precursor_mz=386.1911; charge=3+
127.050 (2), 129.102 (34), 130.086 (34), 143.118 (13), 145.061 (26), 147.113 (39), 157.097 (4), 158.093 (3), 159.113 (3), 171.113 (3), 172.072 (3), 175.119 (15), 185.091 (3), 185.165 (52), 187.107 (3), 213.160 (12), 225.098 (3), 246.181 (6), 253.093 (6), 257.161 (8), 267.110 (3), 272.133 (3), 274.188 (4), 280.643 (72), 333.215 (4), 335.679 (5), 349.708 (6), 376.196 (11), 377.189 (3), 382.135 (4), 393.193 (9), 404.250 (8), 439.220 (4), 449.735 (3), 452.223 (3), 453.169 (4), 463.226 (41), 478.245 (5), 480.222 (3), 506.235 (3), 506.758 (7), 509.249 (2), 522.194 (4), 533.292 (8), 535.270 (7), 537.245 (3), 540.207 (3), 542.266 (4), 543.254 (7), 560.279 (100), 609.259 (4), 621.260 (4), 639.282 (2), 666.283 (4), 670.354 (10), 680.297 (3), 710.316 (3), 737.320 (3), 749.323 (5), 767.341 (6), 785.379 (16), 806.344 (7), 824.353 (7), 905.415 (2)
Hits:
* SGGGIDHEASVK | very high, 99%
Modifications: none
Formula: C47H77N15O19
Mass error: -0.5 ppm
Bonds covered: 11 of 11
Stretches of unproven order: none
Interpreted peaks: b2-H2O at 127.050, y1-H2O at 129.102, y1-NH3 at 130.086, b2 at 145.061, y1 at 147.113, internal GGG at 172.072, y2 at 246.181, y3 at 333.215, y6++ at 335.679, internal DHE at 382.135, y7++ at 393.193, y4 at 404.250, y8++ at 449.735, y9++ at 478.245, y10++ at 506.758, y5 at 533.292, y11++ at 535.270, y6 at 670.354, y7 at 785.379, b9-H2O at 806.344, b9 at 824.353

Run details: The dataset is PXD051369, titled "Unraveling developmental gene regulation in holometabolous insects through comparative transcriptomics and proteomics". Taxon: Bombyx mori. Sample conditions: material: whole animal; time: egg, freshly laid (white); stage: egg. Enzymatic digestion was performed using trypsin. Instrument used: Orbitrap Exploris 480. Fragmentation used: HCD.